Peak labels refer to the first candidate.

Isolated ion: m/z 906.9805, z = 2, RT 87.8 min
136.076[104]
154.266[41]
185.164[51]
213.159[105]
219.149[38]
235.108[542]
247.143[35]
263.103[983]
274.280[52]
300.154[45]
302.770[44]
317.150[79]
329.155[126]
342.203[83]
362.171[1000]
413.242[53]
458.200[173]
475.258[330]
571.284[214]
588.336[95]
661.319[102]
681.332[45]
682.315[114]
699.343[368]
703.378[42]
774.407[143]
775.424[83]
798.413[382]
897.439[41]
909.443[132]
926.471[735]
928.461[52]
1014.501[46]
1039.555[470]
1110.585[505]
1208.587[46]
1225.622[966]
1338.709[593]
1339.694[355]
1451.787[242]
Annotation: 329.16 y3 +N(-17.03)GR, 458.20 y4 +E, 571.28 y5 +L, 699.34 y6 +Q, 798.41 y7 +V, 926.47 y8 +Q, 1039.56 y9 +I, 1110.59 y10 +A, 1225.62 y11 +D, 1338.71 y12 +L, 1451.79 y13 +L, 263.10 b2 +DF, 362.17 b3 +V, 475.26 b4 +L, 588.34 b5 +L, 774.41 b7 +DA, 681.33 y6-H2O, 682.32 y6-NH3, 909.44 y8-NH3, 1208.59 y11-NH3, 235.11 a2, 185.16 internal VL-CO, 213.16 internal VL, 219.15 internal FV-CO, 247.14 internal FV, 300.15 internal LDA, 342.20 internal LLD, 413.24 internal LLDA
Ranking:
- DFVLLDAIQVQLEN(-17.03)GR 70%
- another sequence or form 30%

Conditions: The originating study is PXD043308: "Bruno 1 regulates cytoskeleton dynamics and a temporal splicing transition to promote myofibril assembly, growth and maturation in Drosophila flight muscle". The sample under study is from Drosophila melanogaster. Conditions of this sample: material: flight muscle. Enzymatic digestion was performed using trypsin. The measurements used Q Exactive HF as the mass spectrometer and HCD for fragmentation.